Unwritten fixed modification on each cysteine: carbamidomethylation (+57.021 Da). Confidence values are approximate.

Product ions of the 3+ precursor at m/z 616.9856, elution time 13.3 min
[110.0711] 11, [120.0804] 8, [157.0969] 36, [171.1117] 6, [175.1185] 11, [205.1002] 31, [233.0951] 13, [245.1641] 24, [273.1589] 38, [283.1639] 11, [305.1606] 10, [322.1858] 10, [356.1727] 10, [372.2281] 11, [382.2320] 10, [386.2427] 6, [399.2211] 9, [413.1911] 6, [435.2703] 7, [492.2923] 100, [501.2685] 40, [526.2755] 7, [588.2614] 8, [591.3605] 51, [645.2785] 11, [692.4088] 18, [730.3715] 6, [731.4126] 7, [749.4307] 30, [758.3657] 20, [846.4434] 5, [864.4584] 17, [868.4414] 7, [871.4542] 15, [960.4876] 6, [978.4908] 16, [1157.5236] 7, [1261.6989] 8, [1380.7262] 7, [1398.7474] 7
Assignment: TMAFHGLLNDGTVGIFR - near certain
Mods: none
Molecular formula: C83H129N23O23S
Theoretical neutral mass: 1847.9352 Da
Mass error: -0.1 ppm
Bond coverage: 14 of 16
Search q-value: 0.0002
Fragment ions:
[110.0711] 11 (imm H), [120.0804] 8 (imm F), [157.0969] 36 (VG internal), [171.1117] 6 (GL internal), [175.1185] 11 (y1), [205.1002] 31 (a2), [233.0951] 13 (b2), [245.1641] 24 (?), [273.1589] 38 (?), [283.1639] 11 (?), [305.1606] 10 (y2-NH3), [322.1858] 10 (y2), [356.1727] 10 (AFH internal), [372.2281] 11 (?), [382.2320] 10 (?), [386.2427] 6 (?), [399.2211] 9 (?), [413.1911] 6 (AFHG internal), [435.2703] 7 (y3), [492.2923] 100 (y4), [501.2685] 40 (?), [526.2755] 7 (?), [588.2614] 8 (b5), [591.3605] 51 (y5), [645.2785] 11 (b6), [692.4088] 18 (y6), [730.3715] 6 (a7), [731.4126] 7 (y7-H2O), [749.4307] 30 (y7), [758.3657] 20 (b7), [846.4434] 5 (y8-H2O), [864.4584] 17 (y8), [868.4414] 7 (?), [871.4542] 15 (b8), [960.4876] 6 (y9-H2O), [978.4908] 16 (y9), [1157.5236] 7 (?), [1261.6989] 8 (y12), [1380.7262] 7 (y13-H2O), [1398.7474] 7 (y13)

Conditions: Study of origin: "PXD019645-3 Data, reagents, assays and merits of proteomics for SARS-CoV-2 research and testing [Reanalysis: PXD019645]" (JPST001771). Recorded for this sample: material: cells. Proteolysis was carried out with trypsin. Spectrometer: Orbitrap Fusion Lumos.